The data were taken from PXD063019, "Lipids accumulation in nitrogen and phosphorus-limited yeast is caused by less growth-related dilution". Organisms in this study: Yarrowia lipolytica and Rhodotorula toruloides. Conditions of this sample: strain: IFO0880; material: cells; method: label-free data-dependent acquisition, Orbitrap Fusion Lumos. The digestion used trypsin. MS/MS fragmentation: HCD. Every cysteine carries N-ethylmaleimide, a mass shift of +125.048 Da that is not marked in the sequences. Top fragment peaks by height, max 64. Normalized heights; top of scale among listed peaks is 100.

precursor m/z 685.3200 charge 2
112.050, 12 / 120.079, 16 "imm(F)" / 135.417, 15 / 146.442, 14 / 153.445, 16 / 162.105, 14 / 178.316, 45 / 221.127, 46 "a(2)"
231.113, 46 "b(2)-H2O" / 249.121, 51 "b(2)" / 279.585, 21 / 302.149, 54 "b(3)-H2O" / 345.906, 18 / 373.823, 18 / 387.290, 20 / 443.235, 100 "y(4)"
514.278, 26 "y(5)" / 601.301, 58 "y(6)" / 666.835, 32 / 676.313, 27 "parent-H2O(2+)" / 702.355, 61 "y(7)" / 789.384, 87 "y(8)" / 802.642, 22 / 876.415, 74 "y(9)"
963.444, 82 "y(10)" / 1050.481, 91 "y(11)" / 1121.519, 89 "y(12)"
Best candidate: FTASSSSTSAPNGR (firm)
Modifications: none
Elemental formula: C55H88N18O23
Mass error: -1.1 ppm
Intensity explained: 79%
Bond coverage: 9 of 13
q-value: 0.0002
Taxon: Rhodotorula toruloides
Neutral mass: 1368.625 Da
Residues the ladder does not order: F1-T2, P11-R14